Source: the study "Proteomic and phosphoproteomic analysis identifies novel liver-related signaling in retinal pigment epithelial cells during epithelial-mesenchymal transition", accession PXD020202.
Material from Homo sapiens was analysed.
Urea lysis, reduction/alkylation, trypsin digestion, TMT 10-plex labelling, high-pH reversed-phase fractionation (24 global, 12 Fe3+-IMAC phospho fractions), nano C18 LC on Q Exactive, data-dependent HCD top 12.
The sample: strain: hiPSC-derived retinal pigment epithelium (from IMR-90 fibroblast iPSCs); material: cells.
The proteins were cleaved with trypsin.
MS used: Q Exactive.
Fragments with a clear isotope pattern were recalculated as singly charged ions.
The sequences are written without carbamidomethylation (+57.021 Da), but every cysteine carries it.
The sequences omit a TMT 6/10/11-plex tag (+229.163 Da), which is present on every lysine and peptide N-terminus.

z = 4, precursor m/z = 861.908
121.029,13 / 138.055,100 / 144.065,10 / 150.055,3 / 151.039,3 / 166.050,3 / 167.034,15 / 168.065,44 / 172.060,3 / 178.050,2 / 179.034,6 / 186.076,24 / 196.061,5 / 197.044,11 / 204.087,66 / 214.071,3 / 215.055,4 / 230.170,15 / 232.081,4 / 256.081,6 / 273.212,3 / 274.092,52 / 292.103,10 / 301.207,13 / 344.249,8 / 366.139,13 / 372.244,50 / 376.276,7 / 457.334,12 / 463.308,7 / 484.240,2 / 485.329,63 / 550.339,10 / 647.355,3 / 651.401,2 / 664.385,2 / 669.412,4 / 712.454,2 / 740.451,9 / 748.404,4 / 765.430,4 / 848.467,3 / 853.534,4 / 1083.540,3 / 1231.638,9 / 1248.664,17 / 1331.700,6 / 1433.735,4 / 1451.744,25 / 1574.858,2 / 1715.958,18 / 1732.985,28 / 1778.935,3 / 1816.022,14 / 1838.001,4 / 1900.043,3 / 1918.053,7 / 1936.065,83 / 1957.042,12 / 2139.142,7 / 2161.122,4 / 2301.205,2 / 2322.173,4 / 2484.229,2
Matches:
  AAIPSALDTN(+1710.60)SSK at M+1 (confidence 0.90)
Matched intensity: 78%; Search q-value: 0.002; Source protein: Galectin-3-binding protein (LGALS3BP, Q08380); Taxon: Homo sapiens; Order not fixed by the main ion series: P4-S5
Peak labels: 138.06 is HexNAc fragment; 1936.07 is Y1; 204.09 is HexNAc; 485.33 is b3; 274.09 is NeuAc-H2O; 372.24 is b2; 168.07 is HexNAc-2H2O; 1732.99 is Y0; 186.08 is HexNAc-H2O; 1248.66 is y10; 230.17 is intact tag; 301.21 is b1; 366.14 is HexHexNAc; 457.33 is a3; 292.10 is NeuAc; 144.07 is HexNAc fragment; 550.34 is y3; 740.45 is b6; 1231.64 is y10-NH3; 344.25 is a2; 463.31 is y2; 2139.14 is Y2; 376.28 is y1; 669.41 is b5; 748.40 is y5-NH3; 765.43 is y5; 853.53 is b7; 273.21 is a1; 647.36 is y4-NH3; 651.40 is b5-H2O; 2301.21 is Y3; 484.24 is int. PSALD; 712.45 is a6; 664.39 is y4